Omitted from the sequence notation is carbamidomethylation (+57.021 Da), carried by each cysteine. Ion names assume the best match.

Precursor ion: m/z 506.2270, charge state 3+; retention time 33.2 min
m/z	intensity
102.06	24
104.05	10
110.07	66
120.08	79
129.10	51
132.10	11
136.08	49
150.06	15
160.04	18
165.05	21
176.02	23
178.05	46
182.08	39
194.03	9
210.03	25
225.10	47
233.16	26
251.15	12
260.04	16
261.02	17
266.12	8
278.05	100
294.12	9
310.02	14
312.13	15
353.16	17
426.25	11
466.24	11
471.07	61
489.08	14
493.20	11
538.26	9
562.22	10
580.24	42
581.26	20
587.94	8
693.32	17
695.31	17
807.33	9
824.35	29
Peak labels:
182.08: y1
493.20: y4
580.24: y5
693.32: y6
353.16: b3
466.24: b4
695.31: b6
824.35: b7
562.22: y5-H2O
807.33: b7-NH3
294.12: internal-SHS-H2O
312.13: internal-SHS
102.06: E immonium
110.07: H immonium
136.08: Y immonium
Sequences that fit:
  SQHLDNEISHSSY | confident, 98%
Formula: C63H93N19O25
Calculated monoisotopic mass: 1515.6590 Da
Precursor mass error: +0.1 ppm
From protein: Disks large homolog 4 (DLG4, P78352)
Position in protein: 265-277
Species: Homo sapiens
Order not shown by the fragments: S1-H3, D5-N6, H10-S12

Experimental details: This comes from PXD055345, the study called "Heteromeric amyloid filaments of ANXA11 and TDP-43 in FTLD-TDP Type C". Sample organism: Homo sapiens. The sample: material: prefrontal cortex, sarkosyl-insoluble filament extract; clinical group: FTLD-TDP type C; extract: sarkosyl-insoluble, chymotrypsin digest; fraction: 1. Digestion was done with chymotrypsin. Spectra were acquired by HCD fragmentation; the instrument was Q Exactive Plus.